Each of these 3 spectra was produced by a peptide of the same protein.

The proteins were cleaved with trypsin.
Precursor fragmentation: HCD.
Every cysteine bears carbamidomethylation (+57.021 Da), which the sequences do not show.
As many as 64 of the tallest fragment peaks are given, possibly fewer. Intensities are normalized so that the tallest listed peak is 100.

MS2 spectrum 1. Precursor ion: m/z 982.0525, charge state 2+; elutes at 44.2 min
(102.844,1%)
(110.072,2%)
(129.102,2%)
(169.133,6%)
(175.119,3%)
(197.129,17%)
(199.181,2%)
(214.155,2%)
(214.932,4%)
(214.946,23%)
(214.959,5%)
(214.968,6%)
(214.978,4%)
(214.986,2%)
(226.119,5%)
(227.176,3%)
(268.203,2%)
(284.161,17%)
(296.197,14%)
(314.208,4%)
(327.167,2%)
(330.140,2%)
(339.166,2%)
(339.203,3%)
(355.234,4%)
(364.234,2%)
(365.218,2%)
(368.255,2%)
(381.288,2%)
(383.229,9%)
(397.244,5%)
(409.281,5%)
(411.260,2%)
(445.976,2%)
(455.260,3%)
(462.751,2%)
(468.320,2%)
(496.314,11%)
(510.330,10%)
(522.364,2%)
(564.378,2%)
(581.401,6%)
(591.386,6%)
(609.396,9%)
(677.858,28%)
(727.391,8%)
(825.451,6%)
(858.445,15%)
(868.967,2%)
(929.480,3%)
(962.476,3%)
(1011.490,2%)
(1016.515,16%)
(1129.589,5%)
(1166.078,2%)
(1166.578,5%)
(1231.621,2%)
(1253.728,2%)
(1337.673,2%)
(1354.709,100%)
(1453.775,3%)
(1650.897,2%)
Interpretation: LLSPVVPQISAPQSNKER
How sure: 0.99
Explained peaks:
169.133  internal PV-CO
175.119  y1
197.129  internal PV
199.181  a2
226.119  internal PQ
227.176  b2
284.161  internal SPV
296.197  b3-H2O
314.208  b3
330.140  internal QSN
339.203  internal PQI
383.229  internal SPVV
397.244  internal LSPV
411.260  b4
510.330  b5
581.401  a6
591.386  b6-H2O
609.396  b6
677.858  y12^2
727.391  y13^2
825.451  y15^2
858.445  y7
868.967  y16^2
929.480  y8
1016.515  y9
1129.589  y10
1337.673  y12-NH3
1354.709  y12
1453.775  y13

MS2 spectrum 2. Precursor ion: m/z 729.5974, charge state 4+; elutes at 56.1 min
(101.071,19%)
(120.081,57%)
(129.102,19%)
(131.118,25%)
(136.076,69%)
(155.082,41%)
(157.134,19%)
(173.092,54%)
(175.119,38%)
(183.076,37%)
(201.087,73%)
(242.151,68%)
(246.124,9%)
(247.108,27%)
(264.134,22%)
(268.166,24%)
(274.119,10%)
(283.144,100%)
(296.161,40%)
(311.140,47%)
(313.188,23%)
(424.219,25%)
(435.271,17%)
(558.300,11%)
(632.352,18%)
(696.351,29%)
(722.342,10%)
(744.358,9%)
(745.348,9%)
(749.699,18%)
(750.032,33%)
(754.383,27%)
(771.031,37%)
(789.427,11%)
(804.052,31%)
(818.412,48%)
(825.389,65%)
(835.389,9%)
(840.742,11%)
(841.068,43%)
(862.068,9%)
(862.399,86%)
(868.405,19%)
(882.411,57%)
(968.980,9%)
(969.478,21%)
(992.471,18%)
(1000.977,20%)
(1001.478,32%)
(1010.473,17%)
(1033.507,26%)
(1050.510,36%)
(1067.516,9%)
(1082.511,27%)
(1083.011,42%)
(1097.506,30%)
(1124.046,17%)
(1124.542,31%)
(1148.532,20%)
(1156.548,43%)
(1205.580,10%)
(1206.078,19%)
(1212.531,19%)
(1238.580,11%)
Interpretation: EALQYFYFLRDEKDSQGENM[Oxidation]FLR
How sure: 0.99
Explained peaks:
101.071  immonium Q
120.081  immonium F
136.076  immonium Y
173.092  a2
175.119  y1
183.076  b2-H2O
201.087  b2
242.151  internal LQ
283.144  y4-NH3^2
296.161  b3-H2O
311.140  internal YF
313.188  internal ALQ
424.219  b4-H2O
435.271  y3
632.352  y5-CH4SO
696.351  y5
771.031  y18^3
818.412  y7-CH4SO
825.389  y6
882.411  y7
968.980  y16-CH4SO^2
992.471  y8-H2O
1000.977  y16^2
1001.478  y16^2 M+1
1010.473  y8
1033.507  y9-CH4SO
1050.510  y17-CH4SO^2
1082.511  y17^2
1083.011  y17^2 M+1
1097.506  y9
1148.532  y10-CH4SO
1212.531  y10

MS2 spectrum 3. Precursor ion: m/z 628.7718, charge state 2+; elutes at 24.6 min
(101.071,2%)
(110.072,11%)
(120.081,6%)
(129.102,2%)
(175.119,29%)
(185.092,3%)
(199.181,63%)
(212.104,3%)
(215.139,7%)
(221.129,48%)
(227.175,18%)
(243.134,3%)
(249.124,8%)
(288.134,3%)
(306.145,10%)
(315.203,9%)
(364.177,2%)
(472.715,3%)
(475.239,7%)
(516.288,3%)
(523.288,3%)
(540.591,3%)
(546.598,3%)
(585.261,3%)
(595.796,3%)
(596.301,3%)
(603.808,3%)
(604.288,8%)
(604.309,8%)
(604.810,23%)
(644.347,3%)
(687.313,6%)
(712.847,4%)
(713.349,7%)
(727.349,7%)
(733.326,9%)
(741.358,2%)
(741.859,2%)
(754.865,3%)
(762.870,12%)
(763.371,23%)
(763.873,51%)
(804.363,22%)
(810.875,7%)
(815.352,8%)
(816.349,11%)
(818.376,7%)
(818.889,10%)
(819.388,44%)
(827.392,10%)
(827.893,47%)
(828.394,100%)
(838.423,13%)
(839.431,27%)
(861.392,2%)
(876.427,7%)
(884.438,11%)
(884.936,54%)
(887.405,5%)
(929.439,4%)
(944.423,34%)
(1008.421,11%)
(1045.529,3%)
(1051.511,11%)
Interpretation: TFGM[Oxidation]AEEYHR
How sure: 0.99
Explained peaks:
110.072  immonium H
120.081  immonium F
175.119  y1
221.129  a2
249.124  b2
288.134  b3-H2O
306.145  b3
475.239  y3
604.288  y4
733.326  y5
804.363  y6
887.405  y7-CH4SO
944.423  y8-CH4SO
1008.421  y8

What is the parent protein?
Nuclear pore complex protein Nup93 (NUP93, Q8N1F7, Homo sapiens).

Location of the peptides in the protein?
TFGMAEEYHR (121-130), EALQYFYFLRDEKDSQGENMFLR (546-568), LLSPVVPQISAPQSNKER (645-662).

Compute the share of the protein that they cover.
They cover 51 of 819 residues (6%).